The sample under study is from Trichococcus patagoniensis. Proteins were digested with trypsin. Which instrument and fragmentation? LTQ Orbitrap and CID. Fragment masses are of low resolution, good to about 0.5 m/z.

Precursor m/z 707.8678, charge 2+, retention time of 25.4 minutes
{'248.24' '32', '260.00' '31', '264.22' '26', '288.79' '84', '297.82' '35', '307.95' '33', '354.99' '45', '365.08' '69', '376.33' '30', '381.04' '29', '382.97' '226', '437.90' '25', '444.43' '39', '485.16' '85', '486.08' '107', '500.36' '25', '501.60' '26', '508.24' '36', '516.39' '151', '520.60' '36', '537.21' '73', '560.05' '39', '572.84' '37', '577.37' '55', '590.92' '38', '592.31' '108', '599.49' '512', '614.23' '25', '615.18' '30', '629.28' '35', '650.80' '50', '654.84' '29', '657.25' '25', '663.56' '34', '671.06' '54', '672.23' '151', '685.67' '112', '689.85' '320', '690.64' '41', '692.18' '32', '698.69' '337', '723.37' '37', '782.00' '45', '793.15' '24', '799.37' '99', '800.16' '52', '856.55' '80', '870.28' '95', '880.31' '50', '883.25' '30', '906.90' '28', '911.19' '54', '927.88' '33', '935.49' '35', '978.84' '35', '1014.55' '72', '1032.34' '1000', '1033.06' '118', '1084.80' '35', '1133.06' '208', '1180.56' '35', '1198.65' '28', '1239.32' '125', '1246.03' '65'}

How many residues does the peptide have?
13 residues long.

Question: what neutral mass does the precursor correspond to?
Neutral mass = 2 × (m/z − 1.00728) = 1413.721 Da.

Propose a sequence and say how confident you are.
APLTPPDTEQFAK
Match probability: 99%

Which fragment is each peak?
354.99 = a4, 382.97 = b4, 577.37 = b6, 672.23 = y12^2+, 692.18 = b7, 698.69 = p-H2O^2+, 723.37 = y6, 793.15 = b8, 1032.34 = y9, 1180.56 = b11-NH3

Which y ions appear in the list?
y6, y9 and y12.

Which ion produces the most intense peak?
mz=1032.34; ion=y9; description=the last 9 residues (PPDTEQFAK), charge 1+

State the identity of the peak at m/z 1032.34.
The ion at m/z 1032.34 is y9, corresponding to the last 9 residues (PPDTEQFAK), charge 1+.